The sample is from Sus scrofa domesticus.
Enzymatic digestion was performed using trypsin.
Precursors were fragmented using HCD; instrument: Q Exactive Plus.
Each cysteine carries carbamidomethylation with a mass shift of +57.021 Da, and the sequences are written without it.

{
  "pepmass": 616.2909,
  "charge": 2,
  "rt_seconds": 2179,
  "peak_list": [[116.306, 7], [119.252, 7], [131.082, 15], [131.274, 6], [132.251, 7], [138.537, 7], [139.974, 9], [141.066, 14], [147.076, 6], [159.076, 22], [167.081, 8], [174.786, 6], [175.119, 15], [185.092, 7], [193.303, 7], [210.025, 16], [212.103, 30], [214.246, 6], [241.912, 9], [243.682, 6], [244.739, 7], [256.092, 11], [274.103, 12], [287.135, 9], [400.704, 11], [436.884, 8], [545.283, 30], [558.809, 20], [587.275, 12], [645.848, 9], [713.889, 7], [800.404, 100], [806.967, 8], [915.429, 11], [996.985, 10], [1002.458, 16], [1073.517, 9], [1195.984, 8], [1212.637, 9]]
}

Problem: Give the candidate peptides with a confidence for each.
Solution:
- ASASDPSAPWSR 99%

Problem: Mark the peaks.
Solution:
a2 131.082
b2-H2O 141.066
b2 159.076
int(PS-H2O) 167.081
y1 175.119
int(PS) 185.092
b3-H2O 212.103
int(ASD-H2O) 256.092
int(ASD) 274.103
y7++ 400.704
y4 545.283
y7 800.404
y8 915.429
y9 1002.458

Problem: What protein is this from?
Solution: G protein-coupled receptor 158 (GPR158, A0A4X1TV44), residues 52 to 63.

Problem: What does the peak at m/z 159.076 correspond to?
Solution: m/z 159.076 is due to b2, that is, the first 2 residues (AS), charge 1+.